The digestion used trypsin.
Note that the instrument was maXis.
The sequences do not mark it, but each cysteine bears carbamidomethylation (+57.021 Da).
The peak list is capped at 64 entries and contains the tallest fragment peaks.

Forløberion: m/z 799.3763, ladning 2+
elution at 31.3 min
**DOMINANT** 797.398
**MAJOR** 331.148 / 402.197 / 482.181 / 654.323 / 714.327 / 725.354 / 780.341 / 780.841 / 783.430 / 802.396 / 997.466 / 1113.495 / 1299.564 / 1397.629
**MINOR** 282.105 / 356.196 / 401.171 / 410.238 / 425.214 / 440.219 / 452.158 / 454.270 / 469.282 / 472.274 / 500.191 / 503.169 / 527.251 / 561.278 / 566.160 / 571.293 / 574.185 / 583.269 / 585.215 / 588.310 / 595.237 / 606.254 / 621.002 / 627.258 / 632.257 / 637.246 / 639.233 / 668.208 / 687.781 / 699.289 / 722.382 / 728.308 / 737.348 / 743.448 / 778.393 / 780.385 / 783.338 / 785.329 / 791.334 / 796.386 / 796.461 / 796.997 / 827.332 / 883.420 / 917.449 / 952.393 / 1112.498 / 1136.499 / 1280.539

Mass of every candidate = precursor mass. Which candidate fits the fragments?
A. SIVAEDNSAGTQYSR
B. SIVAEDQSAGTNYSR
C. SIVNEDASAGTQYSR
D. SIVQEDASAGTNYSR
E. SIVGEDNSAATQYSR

E
Count the b and y ions that match: 3 for A, 2 for B, 3 for C, 2 for D and 8 for E.

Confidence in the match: 0.99
What each peak is: 425.214 [y3] | 654.323 [y5] | 725.354 [y6] | 796.386 [y7] | 883.420 [y8] | 997.466 [y9] | 1112.498 [y10] | 1397.629 [y13] | 778.393 [y7-H2O] | 1280.539 [y12-H2O] | 583.269 [b6-H2O] | 785.329 [b8-NH3]